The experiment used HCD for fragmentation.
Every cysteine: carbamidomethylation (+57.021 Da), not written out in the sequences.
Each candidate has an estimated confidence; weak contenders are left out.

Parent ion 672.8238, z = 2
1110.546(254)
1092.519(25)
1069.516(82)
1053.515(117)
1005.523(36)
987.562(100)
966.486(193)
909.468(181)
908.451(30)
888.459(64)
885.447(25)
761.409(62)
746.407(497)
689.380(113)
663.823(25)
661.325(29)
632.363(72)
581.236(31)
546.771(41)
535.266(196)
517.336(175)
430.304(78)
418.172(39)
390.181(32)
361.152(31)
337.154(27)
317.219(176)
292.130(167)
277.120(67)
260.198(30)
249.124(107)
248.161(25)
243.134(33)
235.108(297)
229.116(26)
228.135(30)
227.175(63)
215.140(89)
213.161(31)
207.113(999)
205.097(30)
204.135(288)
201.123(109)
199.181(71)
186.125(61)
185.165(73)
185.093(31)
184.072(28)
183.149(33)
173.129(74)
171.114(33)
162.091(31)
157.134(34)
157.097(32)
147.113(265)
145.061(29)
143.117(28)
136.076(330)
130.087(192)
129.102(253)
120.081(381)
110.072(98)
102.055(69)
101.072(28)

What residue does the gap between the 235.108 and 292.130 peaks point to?
Spacing 57.022 -> glycine (G), residue mass 57.021.

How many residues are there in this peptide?
14 residues long.

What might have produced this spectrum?
SFGSGYGGN[Deamidated]SLLGK [secure, 99%]

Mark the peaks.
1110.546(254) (y12)
1092.519(25) (n/a)
1069.516(82) (n/a)
1053.515(117) (y11)
1005.523(36) (n/a)
987.562(100) (n/a)
966.486(193) (y10)
909.468(181) (y9)
908.451(30) (n/a)
888.459(64) (n/a)
885.447(25) (n/a)
761.409(62) (n/a)
746.407(497) (y8)
689.380(113) (y7)
663.823(25) (parent-H2O 2+)
661.325(29) (n/a)
632.363(72) (y6)
581.236(31) (b6-H2O)
546.771(41) (y12-H2O 2+)
535.266(196) (n/a)
517.336(175) (y5)
430.304(78) (y4)
418.172(39) (b5-H2O)
390.181(32) (n/a)
361.152(31) (b4-H2O)
337.154(27) (n/a)
317.219(176) (y3)
292.130(167) (b3)
277.120(67) (n/a)
260.198(30) (n/a)
249.124(107) (n/a)
248.161(25) (n/a)
243.134(33) (n/a)
235.108(297) (b2)
229.116(26) (n/a)
228.135(30) (n/a)
227.175(63) (internal LL)
215.140(89) (n/a)
213.161(31) (n/a)
207.113(999) (a2)
205.097(30) (internal FG)
204.135(288) (y2)
201.123(109) (internal SL)
199.181(71) (internal LL-CO)
186.125(61) (y2-H2O)
185.165(73) (n/a)
185.093(31) (n/a)
184.072(28) (n/a)
183.149(33) (n/a)
173.129(74) (internal SL-CO)
171.114(33) (internal LG)
162.091(31) (n/a)
157.134(34) (n/a)
157.097(32) (n/a)
147.113(265) (y1)
145.061(29) (internal GS)
143.117(28) (internal LG-CO)
136.076(330) (immonium Y)
130.087(192) (y1-NH3)
129.102(253) (y1-H2O)
120.081(381) (immonium F)
110.072(98) (n/a)
102.055(69) (n/a)
101.072(28) (n/a)

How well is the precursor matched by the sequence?
Theory gives m/z 672.8251; the error is then -2.0 ppm.

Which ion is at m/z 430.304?
The annotation at m/z 430.304 is y4, which stands for the last 4 residues (LLGK), charge 1+.

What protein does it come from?
Phosphoenolpyruvate carboxykinase, cytosolic [GTP] (PCK1, P35558), residues 230 to 243 (other genes whose proteins hold it: 1).